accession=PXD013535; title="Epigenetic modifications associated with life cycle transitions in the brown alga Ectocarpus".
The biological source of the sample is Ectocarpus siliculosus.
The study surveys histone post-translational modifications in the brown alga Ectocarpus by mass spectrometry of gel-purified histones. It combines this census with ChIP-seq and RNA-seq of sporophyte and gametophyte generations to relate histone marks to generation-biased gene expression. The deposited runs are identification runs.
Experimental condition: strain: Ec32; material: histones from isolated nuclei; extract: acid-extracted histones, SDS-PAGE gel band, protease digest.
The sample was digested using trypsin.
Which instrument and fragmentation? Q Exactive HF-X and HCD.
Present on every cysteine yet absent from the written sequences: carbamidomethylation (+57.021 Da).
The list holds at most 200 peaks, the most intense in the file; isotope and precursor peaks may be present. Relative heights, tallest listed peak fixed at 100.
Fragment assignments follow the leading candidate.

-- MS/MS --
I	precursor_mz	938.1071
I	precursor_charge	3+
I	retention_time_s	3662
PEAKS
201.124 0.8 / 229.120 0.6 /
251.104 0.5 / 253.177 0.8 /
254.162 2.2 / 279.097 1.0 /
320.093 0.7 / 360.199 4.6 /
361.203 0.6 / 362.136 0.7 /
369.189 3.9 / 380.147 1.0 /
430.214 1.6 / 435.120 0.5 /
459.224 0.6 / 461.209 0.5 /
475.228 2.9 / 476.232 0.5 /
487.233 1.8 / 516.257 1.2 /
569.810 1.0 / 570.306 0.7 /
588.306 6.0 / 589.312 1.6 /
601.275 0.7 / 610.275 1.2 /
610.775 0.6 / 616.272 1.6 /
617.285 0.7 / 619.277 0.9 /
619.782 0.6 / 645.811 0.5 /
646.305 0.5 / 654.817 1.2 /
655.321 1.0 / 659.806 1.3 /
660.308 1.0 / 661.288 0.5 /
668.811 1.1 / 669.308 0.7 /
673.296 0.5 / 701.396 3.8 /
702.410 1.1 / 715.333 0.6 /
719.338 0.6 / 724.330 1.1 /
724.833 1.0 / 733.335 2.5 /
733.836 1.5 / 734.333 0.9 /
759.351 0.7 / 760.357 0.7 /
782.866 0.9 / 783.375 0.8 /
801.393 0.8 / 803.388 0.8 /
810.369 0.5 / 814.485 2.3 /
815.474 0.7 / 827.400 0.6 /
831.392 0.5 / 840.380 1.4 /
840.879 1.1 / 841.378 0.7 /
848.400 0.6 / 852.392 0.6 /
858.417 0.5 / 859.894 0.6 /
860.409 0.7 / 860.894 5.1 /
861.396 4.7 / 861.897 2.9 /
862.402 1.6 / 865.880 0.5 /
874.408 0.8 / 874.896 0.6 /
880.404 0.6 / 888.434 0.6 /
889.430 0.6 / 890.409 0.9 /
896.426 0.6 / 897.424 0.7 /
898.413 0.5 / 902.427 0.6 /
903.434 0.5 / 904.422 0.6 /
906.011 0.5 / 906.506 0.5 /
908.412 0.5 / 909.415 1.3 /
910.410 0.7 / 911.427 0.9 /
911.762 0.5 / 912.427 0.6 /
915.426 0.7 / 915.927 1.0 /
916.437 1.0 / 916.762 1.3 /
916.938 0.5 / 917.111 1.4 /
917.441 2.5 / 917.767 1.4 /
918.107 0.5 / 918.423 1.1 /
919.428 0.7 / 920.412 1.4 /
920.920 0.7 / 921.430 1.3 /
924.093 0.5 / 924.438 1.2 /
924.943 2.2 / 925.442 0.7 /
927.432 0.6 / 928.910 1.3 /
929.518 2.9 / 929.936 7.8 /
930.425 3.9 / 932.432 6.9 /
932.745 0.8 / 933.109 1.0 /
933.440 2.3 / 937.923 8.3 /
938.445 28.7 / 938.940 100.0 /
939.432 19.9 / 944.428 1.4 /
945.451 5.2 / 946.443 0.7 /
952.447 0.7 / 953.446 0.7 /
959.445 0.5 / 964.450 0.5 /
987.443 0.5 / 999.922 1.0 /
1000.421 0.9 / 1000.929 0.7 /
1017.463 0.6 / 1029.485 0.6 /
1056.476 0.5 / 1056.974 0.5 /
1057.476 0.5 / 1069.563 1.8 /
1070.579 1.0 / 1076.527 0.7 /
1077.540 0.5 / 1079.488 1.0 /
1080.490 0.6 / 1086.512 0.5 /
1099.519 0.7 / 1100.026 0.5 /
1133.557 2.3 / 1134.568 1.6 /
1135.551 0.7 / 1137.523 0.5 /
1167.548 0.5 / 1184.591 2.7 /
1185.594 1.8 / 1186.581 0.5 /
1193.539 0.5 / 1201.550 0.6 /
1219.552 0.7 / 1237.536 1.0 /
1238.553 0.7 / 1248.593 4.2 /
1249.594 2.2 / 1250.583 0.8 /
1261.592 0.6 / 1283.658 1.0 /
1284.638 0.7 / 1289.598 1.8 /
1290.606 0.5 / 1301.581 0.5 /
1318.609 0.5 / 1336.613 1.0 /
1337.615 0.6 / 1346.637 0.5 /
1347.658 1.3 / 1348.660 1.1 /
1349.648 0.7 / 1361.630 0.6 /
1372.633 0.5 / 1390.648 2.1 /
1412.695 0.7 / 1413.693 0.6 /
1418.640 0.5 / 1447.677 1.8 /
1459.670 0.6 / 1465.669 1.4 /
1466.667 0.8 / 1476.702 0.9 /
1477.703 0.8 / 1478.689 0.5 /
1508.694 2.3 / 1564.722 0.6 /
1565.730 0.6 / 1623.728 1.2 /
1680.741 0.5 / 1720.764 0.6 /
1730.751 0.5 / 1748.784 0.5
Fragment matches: 360.199 y3 +GQR, 475.228 y4 +D, 588.306 y5 +L, 701.396 y6 +I, 814.485 y7 +L, 929.518 y8 +D, 1076.527 y9 +M[Oxidation], 1133.557 y10 +G, 1248.593 y11 +D, 1347.658 y12 +V, 1476.702 y13 +E, 924.943 y17²⁺, 1167.548 y21²⁺, 279.097 b2 +YD, 380.147 b3 +T, 616.272 b5 +VH, 673.296 b6 +G, 801.393 b7 +K, 964.450 b8 +Y, 1079.488 b9 +D, 1237.536 b11 +GT, 619.277 b11²⁺, 1336.613 b12 +V, 668.811 b12²⁺, 1465.669 b13 +E, 733.335 b13²⁺, 1564.722 b14 +V, 782.866 b14²⁺, 840.380 b15²⁺ +D, 999.922 b18²⁺ +GM[Oxidation]D, 1056.476 b19²⁺ +L, 1069.563 y10-CH4SO, 1184.591 y11-CH4SO, 1283.658 y12-CH4SO, 1412.695 y13-CH4SO, 1459.670 y13-NH3, 858.417 y16-H2O²⁺, 915.927 y17-H2O²⁺, 1135.551 y21-CH4SO²⁺, 362.136 b3-H2O, 461.209 b4-H2O, 1219.552 b11-H2O, 610.275 b11-H2O²⁺, 1318.609 b12-H2O, 659.806 b12-H2O²⁺, 724.330 b13-H2O²⁺, 831.392 b15-H2O²⁺, 859.894 b16-H2O²⁺, 251.104 a2, 932.432 parent-NH3³⁺, 201.124 internal TV, 229.120 internal VE, 320.093 internal DGM[Oxidation], 435.120 internal DGM[Oxidation]D, 361.203 y3 13C, 476.232 y4 13C, 589.312 y5 13C, 610.775 b11-H2O²⁺ 13C, 619.782 b11²⁺ 13C, 660.308 b12-H2O²⁺ 13C, 669.308 b12²⁺ 13C, 724.833 b13-H2O²⁺ 13C, 733.836 b13²⁺ 13C, 734.333 b13²⁺ 13C2, 783.375 b14²⁺ 13C, 840.879 b15²⁺ 13C, 841.378 b15²⁺ 13C2, 916.437 y17-H2O²⁺ 13C, 916.938 y17-H2O²⁺ 13C2, 925.442 y17²⁺ 13C, 1000.421 b18²⁺ 13C, 1000.929 b18²⁺ 13C2, 1056.974 b19²⁺ 13C, 1057.476 b19²⁺ 13C2, 1077.540 y9 13C, 1080.490 b9 13C, 1134.568 y10 13C, 1185.594 y11-CH4SO 13C, 1249.594 y11 13C, 1337.615 b12 13C, 1348.660 y12 13C, 1413.693 y13-CH4SO 13C, 1466.667 b13 13C, 1477.703 y13 13C, 1565.730 b14 13C
Potential peptides: {"YDTVHGKYDGTVEVDGM[Oxidation]DLILDGQR": 0.99}
Precursor error: -0.9 ppm
Protein match: Glyceraldehyde-3-phosphate dehydrogenase (GAP, D7FSU9)
Location: 90-114
Protein's organism: Ectocarpus siliculosus
Precursor neutral mass: 2811.299 Da